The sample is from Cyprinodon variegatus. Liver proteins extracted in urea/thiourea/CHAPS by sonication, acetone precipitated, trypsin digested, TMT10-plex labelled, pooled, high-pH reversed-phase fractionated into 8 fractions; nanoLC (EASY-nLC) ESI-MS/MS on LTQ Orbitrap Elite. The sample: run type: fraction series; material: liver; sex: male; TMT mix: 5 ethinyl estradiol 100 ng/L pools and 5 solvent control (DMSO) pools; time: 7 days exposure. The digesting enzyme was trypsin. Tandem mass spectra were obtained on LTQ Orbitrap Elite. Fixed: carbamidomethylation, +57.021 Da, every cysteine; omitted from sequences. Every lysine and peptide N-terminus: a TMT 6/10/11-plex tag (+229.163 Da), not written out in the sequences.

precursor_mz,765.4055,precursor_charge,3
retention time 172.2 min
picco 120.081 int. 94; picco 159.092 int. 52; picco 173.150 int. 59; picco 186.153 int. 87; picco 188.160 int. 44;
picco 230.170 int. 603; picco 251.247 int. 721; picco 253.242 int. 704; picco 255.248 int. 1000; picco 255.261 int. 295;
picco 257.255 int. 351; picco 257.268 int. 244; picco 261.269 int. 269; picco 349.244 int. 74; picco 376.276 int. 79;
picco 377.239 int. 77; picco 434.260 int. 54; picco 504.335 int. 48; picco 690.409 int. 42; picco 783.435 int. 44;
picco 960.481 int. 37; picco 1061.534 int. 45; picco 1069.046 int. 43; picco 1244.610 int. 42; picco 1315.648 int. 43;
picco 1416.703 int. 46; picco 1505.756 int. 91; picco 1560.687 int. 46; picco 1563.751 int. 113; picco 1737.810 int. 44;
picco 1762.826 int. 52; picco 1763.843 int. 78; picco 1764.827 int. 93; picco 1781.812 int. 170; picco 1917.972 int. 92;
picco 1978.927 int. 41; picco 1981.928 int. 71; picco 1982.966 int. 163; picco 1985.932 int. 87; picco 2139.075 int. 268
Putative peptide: FGPTVFTAGFQEAWQK, carrying a sodium ion in place of a proton (+21.982 Da) at an undetermined site
Certainty: 0.40
Measured neutral mass: 2293.195 Da
Identified fragments: intact tag (230.170), y11+ (1563.751), imm F (120.081), y15+ (1917.972), y1+ (376.276), b1+ (377.239), a1+ (349.244), b2+ (434.260), imm W (159.092), y2+ (504.335), y10+ (1416.703), y9+ (1315.648), y8+ (1244.610), y3+ (690.409)